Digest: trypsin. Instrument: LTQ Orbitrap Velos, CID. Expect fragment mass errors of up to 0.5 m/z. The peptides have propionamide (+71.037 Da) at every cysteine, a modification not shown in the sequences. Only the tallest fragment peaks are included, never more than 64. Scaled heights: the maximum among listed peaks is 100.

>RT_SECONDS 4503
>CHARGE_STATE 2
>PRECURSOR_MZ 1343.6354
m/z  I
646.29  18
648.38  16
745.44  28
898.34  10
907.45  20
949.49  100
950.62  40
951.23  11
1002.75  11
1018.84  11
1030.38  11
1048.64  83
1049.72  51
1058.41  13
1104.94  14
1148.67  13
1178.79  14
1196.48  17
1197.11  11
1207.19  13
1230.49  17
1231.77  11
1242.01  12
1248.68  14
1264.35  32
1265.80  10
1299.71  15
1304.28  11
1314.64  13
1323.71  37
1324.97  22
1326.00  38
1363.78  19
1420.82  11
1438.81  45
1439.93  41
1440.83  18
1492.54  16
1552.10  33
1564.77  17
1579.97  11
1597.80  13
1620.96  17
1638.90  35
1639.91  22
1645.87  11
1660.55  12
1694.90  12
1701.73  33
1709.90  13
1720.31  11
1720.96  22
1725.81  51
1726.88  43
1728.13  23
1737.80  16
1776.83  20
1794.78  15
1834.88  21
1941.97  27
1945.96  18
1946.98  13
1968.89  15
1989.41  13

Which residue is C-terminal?
K (lysine).

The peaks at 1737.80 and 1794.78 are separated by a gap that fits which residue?
The observed gap, 56.98, agrees with the residue mass of glycine (G), 57.02.

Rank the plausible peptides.
TGSFSFGGGYSSIDQFVGFVEIEQK (almost certain, 99%)

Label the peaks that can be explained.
{"646.29": "y(5)", "745.44": "y(6)", "949.49": "y(8)", "1323.71": "y(11)", "1438.81": "y(12)", "1552.10": "y(13)", "1638.90": "y(14)", "1725.81": "y(15)", "1945.96": "y(17)", "1248.68": "b(13)", "1363.78": "b(14)", "1737.80": "b(17)", "1794.78": "b(18)", "1941.97": "b(19)", "1420.82": "y(12)-H2O", "1230.49": "b(13)-H2O", "1720.96": "b(17)-NH3", "1776.83": "b(18)-H2O", "1030.38": "b(11)-H2O or y(19)^2", "1048.64": "y(9) or b(11)", "1620.96": "y(14)-H2O or b(16)-H2O", "950.62": "y(8) isotope", "1439.93": "y(12) isotope", "1639.91": "y(14) isotope", "1726.88": "y(15) isotope", "1946.98": "y(17) isotope"}

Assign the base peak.
m/z 949.49 is y(8): the last 8 residues (GFVEIEQK), charge 1+.

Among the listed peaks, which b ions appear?
b13, b14, b17, b18 and b19.

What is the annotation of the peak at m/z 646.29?
Identity of m/z 646.29: y(5) - the last 5 residues (EIEQK), charge 1+.

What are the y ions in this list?
y5, y6, y8, y11, y12, y13, y14, y15 and y17.